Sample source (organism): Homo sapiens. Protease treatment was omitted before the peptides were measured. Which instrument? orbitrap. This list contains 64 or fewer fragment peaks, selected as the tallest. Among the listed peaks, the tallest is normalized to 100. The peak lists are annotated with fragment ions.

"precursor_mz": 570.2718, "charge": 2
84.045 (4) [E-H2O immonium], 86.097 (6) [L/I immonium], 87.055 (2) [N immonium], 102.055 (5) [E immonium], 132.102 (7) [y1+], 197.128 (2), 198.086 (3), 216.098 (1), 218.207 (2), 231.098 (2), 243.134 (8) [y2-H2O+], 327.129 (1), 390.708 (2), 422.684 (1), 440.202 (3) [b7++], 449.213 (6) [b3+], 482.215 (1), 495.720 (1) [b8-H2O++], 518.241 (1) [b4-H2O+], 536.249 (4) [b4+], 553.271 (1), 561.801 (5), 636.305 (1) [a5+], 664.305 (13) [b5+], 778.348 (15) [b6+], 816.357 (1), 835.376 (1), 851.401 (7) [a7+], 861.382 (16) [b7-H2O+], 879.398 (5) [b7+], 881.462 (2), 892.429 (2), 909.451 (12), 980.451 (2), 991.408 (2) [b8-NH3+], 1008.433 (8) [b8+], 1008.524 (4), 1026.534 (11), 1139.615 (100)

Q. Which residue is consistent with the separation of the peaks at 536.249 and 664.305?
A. The spacing comes out at 128.056. That corresponds to glutamine (Q), residue mass 128.059.

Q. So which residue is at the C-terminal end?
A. L/I, that is, leucine or isoleucine.

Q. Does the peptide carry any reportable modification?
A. Modifications to report: none.

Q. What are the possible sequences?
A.
  RYESQNTEL [high, 99%]

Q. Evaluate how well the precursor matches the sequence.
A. m/z (calc) = 570.2700; error = +3.1 ppm.

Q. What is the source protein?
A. Zinc finger protein 768 (ZNF768, Q9H5H4), residues 148 to 156.

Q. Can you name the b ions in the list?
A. b3, b4, b5, b6, b7 and b8.